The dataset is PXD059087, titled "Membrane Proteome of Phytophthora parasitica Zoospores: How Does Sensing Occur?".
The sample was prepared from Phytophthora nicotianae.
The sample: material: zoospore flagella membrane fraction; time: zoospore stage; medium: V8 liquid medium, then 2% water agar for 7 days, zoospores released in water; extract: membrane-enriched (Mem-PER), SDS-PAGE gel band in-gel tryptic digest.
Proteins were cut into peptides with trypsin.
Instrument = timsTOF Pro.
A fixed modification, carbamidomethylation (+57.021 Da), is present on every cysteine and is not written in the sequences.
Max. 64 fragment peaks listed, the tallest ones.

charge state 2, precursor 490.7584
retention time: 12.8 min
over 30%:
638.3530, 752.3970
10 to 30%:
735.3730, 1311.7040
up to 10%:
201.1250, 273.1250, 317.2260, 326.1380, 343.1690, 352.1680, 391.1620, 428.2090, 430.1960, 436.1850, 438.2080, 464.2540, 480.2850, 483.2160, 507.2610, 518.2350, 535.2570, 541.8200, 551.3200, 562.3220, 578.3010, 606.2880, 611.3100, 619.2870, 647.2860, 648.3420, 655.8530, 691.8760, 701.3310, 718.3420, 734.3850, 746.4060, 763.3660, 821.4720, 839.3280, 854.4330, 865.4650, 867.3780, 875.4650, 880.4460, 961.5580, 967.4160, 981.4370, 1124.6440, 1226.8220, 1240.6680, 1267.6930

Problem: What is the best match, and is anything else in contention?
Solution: N(deam)INSAYVAK
Chance of being right: 0.95

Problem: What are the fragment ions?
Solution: 201.13 a2, 326.14 b3-17, 430.20 b4, 436.19 int NSAY, 480.29 y4, 483.22 b5-18, 551.32 y5, 638.35 y6, 734.39 y7-18, 735.37 y7-17, 752.40 y7, 763.37 b7

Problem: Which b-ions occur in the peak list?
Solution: b4 and b7.

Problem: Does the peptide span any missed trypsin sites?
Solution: No missed sites.

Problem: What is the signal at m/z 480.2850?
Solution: That's y4 at m/z 480.2850, in other words the last 4 residues (YVAK), charge 1+.